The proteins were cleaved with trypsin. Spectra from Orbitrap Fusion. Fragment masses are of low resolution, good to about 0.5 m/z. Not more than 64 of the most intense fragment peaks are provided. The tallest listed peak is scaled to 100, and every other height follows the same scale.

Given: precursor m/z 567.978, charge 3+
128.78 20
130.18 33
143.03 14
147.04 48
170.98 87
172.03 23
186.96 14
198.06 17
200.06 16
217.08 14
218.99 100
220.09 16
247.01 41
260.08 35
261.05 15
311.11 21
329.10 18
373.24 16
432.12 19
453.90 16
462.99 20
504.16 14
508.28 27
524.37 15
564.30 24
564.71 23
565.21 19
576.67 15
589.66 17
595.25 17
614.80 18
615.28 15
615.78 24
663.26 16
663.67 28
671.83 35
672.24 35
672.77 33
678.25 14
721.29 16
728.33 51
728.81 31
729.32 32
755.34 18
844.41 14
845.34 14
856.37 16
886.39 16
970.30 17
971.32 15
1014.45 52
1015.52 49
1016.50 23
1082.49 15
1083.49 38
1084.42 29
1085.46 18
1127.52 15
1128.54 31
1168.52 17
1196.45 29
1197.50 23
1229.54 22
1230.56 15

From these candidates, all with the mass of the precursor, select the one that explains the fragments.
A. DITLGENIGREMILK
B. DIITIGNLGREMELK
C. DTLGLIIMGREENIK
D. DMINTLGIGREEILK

(D)

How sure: high, 99%
Annotation:
* 147.04 = y1
* 260.08 = y2
* 373.24 = y3
* 844.41 = y7
* 1014.45 = y9
* 508.28 = y9 2+
* 1127.52 = y10
* 564.30 = y10 2+
* 614.80 = y11 2+
* 671.83 = y12 2+
* 728.33 = y13 2+
* 247.01 = b2
* 218.99 = a2